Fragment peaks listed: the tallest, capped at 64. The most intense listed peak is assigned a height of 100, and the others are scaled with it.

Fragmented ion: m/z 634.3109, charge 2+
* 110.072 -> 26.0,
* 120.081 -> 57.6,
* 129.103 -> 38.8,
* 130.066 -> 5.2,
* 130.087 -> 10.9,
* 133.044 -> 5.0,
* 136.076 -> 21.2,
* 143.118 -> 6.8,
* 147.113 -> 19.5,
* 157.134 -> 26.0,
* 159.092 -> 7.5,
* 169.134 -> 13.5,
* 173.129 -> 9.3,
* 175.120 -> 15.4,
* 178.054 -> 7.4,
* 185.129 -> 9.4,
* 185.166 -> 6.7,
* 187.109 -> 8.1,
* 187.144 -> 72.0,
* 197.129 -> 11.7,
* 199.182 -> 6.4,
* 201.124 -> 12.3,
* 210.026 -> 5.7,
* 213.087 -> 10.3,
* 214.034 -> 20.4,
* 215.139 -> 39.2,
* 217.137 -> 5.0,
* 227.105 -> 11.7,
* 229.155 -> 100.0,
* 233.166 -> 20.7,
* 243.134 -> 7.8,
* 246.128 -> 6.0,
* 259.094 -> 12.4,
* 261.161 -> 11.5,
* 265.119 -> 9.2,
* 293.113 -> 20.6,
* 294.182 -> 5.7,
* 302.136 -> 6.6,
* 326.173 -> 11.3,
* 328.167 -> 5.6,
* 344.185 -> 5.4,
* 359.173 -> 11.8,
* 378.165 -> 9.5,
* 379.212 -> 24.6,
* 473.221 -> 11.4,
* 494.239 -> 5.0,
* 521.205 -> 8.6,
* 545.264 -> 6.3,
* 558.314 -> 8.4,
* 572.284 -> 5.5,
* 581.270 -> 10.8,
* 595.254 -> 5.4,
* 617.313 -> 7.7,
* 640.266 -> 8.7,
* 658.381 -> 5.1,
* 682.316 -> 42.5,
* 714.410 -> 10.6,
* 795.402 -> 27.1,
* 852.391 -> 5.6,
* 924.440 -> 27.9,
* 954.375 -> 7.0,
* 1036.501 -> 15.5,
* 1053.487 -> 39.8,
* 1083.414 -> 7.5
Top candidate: TLEEITSD(+57.02)FR (unlikely, 30%)
Precursor neutral mass: 1266.607 Da
Assignments: 120.08 is immonium F | 175.12 is y1 | 187.14 is a2 | 197.13 is b2-H2O | 215.14 is b2 | 326.17 is b3-H2O | 344.19 is b3 | 473.22 is b4 | 494.24 is y3 | 581.27 is y4 | 682.32 is y5 | 795.40 is y6 | 924.44 is y7 | 1053.49 is y8

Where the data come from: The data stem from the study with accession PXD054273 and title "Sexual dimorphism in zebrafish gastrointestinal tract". The sample analysed here came from Danio rerio. Digestion: trypsin. Acquired on Q Exactive HF with HCD.